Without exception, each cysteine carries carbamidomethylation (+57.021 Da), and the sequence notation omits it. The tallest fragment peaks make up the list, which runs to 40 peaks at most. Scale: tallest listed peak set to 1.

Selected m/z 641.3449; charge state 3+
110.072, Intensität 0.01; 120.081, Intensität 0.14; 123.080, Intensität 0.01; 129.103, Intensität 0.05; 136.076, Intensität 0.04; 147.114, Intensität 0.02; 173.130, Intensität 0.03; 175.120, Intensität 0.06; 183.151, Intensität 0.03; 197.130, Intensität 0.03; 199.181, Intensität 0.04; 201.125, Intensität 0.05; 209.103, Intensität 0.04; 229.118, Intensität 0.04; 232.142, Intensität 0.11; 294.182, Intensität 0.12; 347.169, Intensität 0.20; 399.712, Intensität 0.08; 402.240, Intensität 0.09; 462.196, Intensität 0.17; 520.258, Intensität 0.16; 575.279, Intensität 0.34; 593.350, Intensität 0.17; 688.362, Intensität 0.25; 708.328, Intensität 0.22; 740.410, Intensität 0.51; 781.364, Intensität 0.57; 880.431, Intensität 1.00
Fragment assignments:
175.120 y1 +R
232.142 y2 +G
347.169 y3 +D
462.196 y4 +D
575.279 y5 +L
688.362 y6 +I
209.103 b2 +AH
520.258 b5 +PDV
781.364 b7 +FN
880.431 b8 +V
399.712 y7-H2O^2
201.125 internal LD-CO
229.118 internal LD
110.072 immonium H
120.081 immonium F
Match: AHPDVFNVLLQILDDGR, very strong
PTMs: none; Monoisotopic mass: 1921.0058 Da; Bonds covered: 10 of 16; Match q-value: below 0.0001

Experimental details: The study's record names Homo sapiens and Toxoplasma gondii RH. Sample details: strain: RH AP2XII-1 mAID / AP2XI-2 mAID; material: infected human foreskin fibroblast cells; genotype: AP2XII-1 and AP2XI-2 conditional double knockdown (auxin-inducible degron); treatment: indole-3-acetic acid (AP2 depletion); time: 48 h; medium: DMEM with 10% fetal bovine serum. The peptides come from proteins digested with trypsin. Source instrument: Q Exactive HF.